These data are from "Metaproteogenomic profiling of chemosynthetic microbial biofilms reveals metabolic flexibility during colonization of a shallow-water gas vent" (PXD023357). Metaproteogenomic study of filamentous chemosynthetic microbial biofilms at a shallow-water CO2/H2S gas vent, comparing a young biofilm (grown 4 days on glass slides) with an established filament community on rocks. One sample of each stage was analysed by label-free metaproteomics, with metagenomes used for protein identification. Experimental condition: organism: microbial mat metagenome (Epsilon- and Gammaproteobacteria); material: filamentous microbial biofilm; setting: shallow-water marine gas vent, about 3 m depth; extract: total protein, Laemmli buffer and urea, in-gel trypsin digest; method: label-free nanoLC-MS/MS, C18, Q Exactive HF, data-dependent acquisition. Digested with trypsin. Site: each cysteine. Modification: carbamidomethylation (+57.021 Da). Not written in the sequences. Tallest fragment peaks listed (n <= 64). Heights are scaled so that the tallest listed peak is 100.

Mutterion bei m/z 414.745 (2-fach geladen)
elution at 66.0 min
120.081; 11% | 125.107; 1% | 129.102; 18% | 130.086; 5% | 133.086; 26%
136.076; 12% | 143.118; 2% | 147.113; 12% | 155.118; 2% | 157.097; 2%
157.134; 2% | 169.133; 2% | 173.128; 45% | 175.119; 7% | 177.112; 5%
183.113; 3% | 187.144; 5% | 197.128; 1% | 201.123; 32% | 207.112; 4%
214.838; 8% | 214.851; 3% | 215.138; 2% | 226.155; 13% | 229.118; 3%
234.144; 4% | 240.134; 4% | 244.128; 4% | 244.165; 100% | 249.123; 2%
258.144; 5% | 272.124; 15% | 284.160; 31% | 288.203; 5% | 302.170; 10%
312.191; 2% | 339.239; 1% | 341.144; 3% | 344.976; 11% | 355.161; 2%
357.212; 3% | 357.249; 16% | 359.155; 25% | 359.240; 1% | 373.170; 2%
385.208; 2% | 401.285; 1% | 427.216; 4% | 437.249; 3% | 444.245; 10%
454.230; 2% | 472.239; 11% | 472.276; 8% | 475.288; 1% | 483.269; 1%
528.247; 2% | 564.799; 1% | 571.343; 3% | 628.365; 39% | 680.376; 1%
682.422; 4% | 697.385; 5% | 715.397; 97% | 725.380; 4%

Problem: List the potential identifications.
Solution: ISGVDLPK, 99%

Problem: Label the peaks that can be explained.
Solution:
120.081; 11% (n/a) | 125.107; 1% (n/a) | 129.102; 18% (y1-H2O) | 130.086; 5% (y1-NH3) | 133.086; 26% (n/a)
136.076; 12% (n/a) | 143.118; 2% (n/a) | 147.113; 12% (y1) | 155.118; 2% (n/a) | 157.097; 2% (GV internal)
157.134; 2% (n/a) | 169.133; 2% (n/a) | 173.128; 45% (a2) | 175.119; 7% (n/a) | 177.112; 5% (n/a)
183.113; 3% (b2-H2O) | 187.144; 5% (n/a) | 197.128; 1% (n/a) | 201.123; 32% (b2) | 207.112; 4% (n/a)
214.838; 8% (n/a) | 214.851; 3% (n/a) | 215.138; 2% (n/a) | 226.155; 13% (y2-H2O) | 229.118; 3% (DL internal)
234.144; 4% (n/a) | 240.134; 4% (b3-H2O) | 244.128; 4% (SGV internal) | 244.165; 100% (y2) | 249.123; 2% (n/a)
258.144; 5% (b3) | 272.124; 15% (GVD internal) | 284.160; 31% (n/a) | 288.203; 5% (n/a) | 302.170; 10% (n/a)
312.191; 2% (n/a) | 339.239; 1% (y3-H2O) | 341.144; 3% (n/a) | 344.976; 11% (n/a) | 355.161; 2% (n/a)
357.212; 3% (b4) | 357.249; 16% (y3) | 359.155; 25% (SGVD internal) | 359.240; 1% (n/a) | 373.170; 2% (n/a)
385.208; 2% (GVDL internal) | 401.285; 1% (n/a) | 427.216; 4% (n/a) | 437.249; 3% (n/a) | 444.245; 10% (a5)
454.230; 2% (b5-H2O) | 472.239; 11% (b5) | 472.276; 8% (y4) | 475.288; 1% (n/a) | 483.269; 1% (n/a)
528.247; 2% (n/a) | 564.799; 1% (n/a) | 571.343; 3% (y5) | 628.365; 39% (y6) | 680.376; 1% (n/a)
682.422; 4% (n/a) | 697.385; 5% (y7-H2O) | 715.397; 97% (y7) | 725.380; 4% (n/a)

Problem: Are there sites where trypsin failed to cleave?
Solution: No.

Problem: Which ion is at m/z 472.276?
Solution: Peak at m/z 472.276, assigned y4: the last 4 residues (DLPK), charge 1+.